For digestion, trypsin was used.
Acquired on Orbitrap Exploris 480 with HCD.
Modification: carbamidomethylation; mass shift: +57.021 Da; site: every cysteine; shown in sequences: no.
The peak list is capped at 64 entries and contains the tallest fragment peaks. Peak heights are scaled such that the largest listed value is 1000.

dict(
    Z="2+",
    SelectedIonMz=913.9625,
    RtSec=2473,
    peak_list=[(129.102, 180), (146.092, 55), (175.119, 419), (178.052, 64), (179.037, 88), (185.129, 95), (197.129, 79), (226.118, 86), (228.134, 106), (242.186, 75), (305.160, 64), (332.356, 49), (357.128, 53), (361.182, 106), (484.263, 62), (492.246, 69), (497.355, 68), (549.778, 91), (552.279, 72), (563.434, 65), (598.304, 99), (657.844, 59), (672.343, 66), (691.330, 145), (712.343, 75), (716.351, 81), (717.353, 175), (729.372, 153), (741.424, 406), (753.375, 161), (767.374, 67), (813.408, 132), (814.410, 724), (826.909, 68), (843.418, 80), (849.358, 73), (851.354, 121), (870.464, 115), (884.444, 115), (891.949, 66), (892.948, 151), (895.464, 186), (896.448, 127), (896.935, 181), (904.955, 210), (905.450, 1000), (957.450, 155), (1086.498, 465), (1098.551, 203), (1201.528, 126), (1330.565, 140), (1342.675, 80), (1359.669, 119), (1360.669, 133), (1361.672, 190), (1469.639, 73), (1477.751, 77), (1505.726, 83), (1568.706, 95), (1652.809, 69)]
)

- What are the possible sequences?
  LKVREDENNPFYFR (99%)

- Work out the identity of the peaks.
  m/z 175.119: y1
m/z 242.186: b2
m/z 305.160: y2-NH3
m/z 497.355: b4
m/z 549.778: b9^2
m/z 598.304: b10^2
m/z 712.343: y5-NH3
m/z 729.372: y5
m/z 741.424: b6
m/z 753.375: b12^2
m/z 826.909: b13^2
m/z 843.418: y6
m/z 870.464: b7
m/z 904.955: p-H2O^2
m/z 905.450: p-NH3^2
m/z 957.450: y7
m/z 1086.498: y8
m/z 1098.551: b9
m/z 1201.528: y9
m/z 1330.565: y10
m/z 1342.675: b11
m/z 1469.639: y11-NH3
m/z 1505.726: b12
m/z 1568.706: y12-NH3
m/z 1652.809: b13

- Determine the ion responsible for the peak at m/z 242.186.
  You are looking at b2 at m/z 242.186, which corresponds to the first 2 residues (LK), charge 1+.